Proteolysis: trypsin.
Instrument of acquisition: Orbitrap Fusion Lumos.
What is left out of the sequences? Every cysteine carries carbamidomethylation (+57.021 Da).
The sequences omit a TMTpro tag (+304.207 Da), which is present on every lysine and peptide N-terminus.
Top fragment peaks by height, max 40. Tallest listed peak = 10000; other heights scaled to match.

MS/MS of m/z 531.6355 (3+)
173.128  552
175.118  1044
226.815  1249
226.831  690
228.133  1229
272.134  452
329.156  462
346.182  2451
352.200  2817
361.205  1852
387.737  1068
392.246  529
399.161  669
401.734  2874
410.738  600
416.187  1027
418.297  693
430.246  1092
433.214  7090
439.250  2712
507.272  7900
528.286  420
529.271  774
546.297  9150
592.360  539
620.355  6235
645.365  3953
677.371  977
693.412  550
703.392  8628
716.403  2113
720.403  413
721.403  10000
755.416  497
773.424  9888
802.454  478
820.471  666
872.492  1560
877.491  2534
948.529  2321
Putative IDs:
1. SDLTVGAVLSGNR - 0.99
Chemical formula: C61[13C]7H118N18[15N]2O23
Theoretical neutral mass: 1591.8854 Da
Mass error: -0.5 ppm
Explained intensity: 82%
Cleavages seen: 11 of 12
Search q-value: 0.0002
Observed mass: 1591.885 Da
Matched peaks: 175.118 = y1, 346.182 = y3, 433.214 = y4, 546.297 = y5, 645.365 = y6, 716.403 = y7, 773.424 = y8, 872.492 = y9, 392.246 = b1, 507.272 = b2, 620.355 = b3, 721.403 = b4, 820.471 = b5, 877.491 = b6, 948.529 = b7, 272.134 = y2-NH3, 329.156 = y3-NH3, 416.187 = y4-NH3, 528.286 = y5-H2O, 529.271 = y5-NH3, 755.416 = y8-H2O, 703.392 = b4-H2O, 802.454 = b5-H2O, 592.360 = a3, 693.412 = a4, 228.133 = int VGA